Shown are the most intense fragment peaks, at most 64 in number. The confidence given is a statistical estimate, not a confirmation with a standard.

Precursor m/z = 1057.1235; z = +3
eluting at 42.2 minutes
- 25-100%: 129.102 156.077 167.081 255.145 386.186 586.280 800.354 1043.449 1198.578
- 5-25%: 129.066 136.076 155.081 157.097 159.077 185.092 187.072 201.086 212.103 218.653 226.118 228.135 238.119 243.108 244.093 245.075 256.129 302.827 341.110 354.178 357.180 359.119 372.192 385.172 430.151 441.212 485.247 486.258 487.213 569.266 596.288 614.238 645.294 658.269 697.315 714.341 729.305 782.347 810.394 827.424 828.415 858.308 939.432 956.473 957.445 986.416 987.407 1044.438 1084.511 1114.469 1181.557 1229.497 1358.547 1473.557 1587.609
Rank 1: KNEDVQLEGANPSAEGGDEDAGGEGEEVMVH (0.99)
Modified residues: none; Precursor mass error: +1.9 ppm; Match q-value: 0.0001; Termini: one end was not made by the enzyme; Order taken from the database: K1-E3, G9-A10, P12-E15, G23-E24, G25-E27
Annotated peaks:
int. GA 129.066
y1 156.077
int. PS-CO 157.097
int. SA 159.077
int. PS-H2O 167.081
int. PS 185.092
int. EG 187.072
int. AE 201.086
int. NP 212.103
b2-NH3 226.118
int. VQ 228.135
int. PSA-H2O 238.119
int. GAN 243.108
int. NE 244.093
int. ED 245.075
y2 255.145
int. PSA 256.129
int. NED-H2O 341.110
b3-H2O 354.178
int. NED 359.119
b3 372.192
int. PSAE 385.172
y3 386.186
y4 485.247
b4 487.213
b5-NH3 569.266
b5 586.280
y5-H2O 596.288
b6-NH3 697.315
b6 714.341
y7-H2O 782.347
y7 800.354
b7-NH3 810.394
b7 827.424
b8-NH3 939.432
b8 956.473
y9 986.416
y10 1043.449
b10 1084.511
y11 1114.469
b11-NH3 1181.557
b11 1198.578
y12 1229.497
y13 1358.547
y14 1473.557
y16 1587.609

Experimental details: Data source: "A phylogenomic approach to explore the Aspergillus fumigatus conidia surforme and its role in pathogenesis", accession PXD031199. Sample conditions: material: conidial surface peptides (trypsin shaving); medium: potato dextrose agar. Proteins were digested with trypsin. Acquisition instrument: Q Exactive HF.